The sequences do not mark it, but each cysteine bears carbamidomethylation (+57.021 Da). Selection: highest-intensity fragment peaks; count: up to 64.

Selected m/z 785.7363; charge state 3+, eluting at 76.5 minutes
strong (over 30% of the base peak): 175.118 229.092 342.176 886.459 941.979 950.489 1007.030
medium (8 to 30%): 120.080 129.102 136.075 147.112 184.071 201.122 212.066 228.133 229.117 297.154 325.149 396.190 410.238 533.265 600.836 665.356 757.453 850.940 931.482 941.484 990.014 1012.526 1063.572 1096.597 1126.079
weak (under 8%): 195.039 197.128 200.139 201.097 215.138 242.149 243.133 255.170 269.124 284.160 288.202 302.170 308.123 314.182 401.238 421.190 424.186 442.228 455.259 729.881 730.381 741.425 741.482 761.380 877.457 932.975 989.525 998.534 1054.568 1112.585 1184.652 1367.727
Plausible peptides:
#1 NNLLQAELEELRAVVEQTER at M+1 (probable, 90%)
Modifications: none
Share of listed intensity explained: 75%
Bond coverage: 12 of 19
Neutral mass: 2354.187 Da (M+1 peak)
Residues whose order the peaks leave open: E7-L8, L11-R12, A13-V14, V15-E16, Q17-E19
Interpreted peaks: 175.118 -> y1, 200.139 -> internal NL-CO, 201.097 -> a2, 201.122 -> internal VE-CO, 212.066 -> b2-NH3, 215.138 -> internal EL-CO, 228.133 -> internal NL, 229.092 -> b2, 229.117 -> internal VE, 242.149 -> internal LQ, 243.133 -> internal EL, 314.182 -> a3, 325.149 -> b3-NH3, 342.176 -> b3, 442.228 -> internal LQAE, 455.259 -> b4, 533.265 -> y4, 600.836 -> y10(2+), 665.356 -> y11(2+), 729.881 -> y12(2+), 730.381 -> y12(2+)+i, 761.380 -> y6, 850.940 -> y14(2+), 877.457 -> y15-H2O(2+), 886.459 -> y15(2+), 931.482 -> y8, 941.484 -> y16-H2O(2+), 941.979 -> y16-NH3(2+), 950.489 -> y16(2+), 1007.030 -> y17(2+), 1054.568 -> y18-H2O(2+), 1063.572 -> y18(2+)

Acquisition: Sample species: Homo sapiens. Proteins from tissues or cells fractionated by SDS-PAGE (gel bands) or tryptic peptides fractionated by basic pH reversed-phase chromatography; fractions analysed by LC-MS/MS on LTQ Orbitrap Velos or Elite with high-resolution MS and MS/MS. Conditions of this sample: clinical group: histologically normal; time: fetal; material: heart; extract: basic reversed-phase peptide fractionation; method: basic reversed-phase fractionation, LTQ Orbitrap Elite; fraction: 26. Digestion protease: trypsin. Precursors were fragmented using HCD.